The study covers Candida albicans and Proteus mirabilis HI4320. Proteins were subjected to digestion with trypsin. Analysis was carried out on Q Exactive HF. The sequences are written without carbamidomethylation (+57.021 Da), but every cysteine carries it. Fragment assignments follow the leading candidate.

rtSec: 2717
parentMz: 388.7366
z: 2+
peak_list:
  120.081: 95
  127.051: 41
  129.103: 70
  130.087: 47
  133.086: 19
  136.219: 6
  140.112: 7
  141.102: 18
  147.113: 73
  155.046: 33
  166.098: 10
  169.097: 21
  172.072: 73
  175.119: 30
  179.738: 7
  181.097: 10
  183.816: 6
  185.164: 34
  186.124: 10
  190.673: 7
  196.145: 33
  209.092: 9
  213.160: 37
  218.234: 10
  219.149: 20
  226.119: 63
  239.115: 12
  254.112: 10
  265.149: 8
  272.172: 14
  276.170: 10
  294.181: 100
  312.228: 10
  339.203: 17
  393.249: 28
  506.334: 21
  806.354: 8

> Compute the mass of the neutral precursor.
Subtract 1.00728 from the m/z and multiply the result by 2: 775.459 Da.

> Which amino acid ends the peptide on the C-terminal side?
K (lysine).

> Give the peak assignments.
{"120.08": "imm(F)", "129.10": "y1-18", "130.09": "y1-17", "147.11": "y1", "155.05": "b2-17", "172.07": "b2", "185.16": "int. VL-28", "213.16": "int. VL", "254.11": "b3-17", "276.17": "y2-18", "294.18": "y2", "312.23": "int. VLV", "393.25": "y3", "506.33": "y4"}

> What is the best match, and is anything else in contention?
GNVLVFK
Conf.: 0.98

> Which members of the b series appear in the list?
b2.

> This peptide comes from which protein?
DUF2498 family protein (PMI1335, B4EW26, Proteus mirabilis), residues 41 to 47.

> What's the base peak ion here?
The m/z 294.181 peak is y2, meaning the last 2 residues (FK), charge 1+.